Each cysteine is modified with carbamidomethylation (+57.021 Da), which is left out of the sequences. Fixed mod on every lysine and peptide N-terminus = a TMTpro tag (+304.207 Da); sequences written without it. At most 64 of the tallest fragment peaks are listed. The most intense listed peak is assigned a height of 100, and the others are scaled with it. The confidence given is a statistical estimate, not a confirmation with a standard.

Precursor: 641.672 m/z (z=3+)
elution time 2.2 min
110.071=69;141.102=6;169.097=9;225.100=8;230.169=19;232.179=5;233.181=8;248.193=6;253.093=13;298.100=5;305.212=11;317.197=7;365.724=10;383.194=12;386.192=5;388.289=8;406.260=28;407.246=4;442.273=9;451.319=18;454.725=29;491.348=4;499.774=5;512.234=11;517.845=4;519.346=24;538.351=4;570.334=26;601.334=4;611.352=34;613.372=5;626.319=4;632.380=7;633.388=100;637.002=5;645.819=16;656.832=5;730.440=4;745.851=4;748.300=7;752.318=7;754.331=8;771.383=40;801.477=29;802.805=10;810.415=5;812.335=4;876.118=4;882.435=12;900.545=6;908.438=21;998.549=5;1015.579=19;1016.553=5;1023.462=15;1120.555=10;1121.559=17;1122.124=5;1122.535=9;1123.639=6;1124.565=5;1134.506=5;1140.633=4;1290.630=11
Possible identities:
1) TINPAVDHCCK [99%]
PTMs: only the fixed ones | Molecular formula: C69[13C]14H137N19[15N]4O24S2 | Calculated mass: 1921.9999 Da | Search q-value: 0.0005 | Source protein: Afamin (AFM, P43652) | Protein positions: 490-500 | Measured neutral mass: 1921.994 Da
Assigned peaks: imm(H) = 110.071, internal-PA-28 = 141.102, internal-PA = 169.097, internal-DH = 253.093, tag ion = 305.212, internal-PAVD = 383.194, y3(2+) = 386.192, b1 = 406.260, y1 = 451.319, y4(2+) = 454.725, a2 = 491.348, y5(2+) = 512.234, b2 = 519.346, y2 = 611.352, b3 = 633.388, y8(2+) = 645.819, b9(2+) = 656.832, b4 = 730.440, y3 = 771.383, b5 = 801.477, b6 = 900.545, y4 = 908.438, b7-17 = 998.549, b7 = 1015.579, y5 = 1023.462, y6 = 1122.535, y8 = 1290.630

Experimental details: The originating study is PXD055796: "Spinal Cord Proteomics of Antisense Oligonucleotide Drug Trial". The specimen is from Homo sapiens. Sample conditions: run type: fraction series; material: spinal cord tissue; extract: high-pH reversed-phase peptide fraction; fraction: 86. Digested with trypsin. Mass spectrometer: Orbitrap Astral. Fragmentation method: HCD.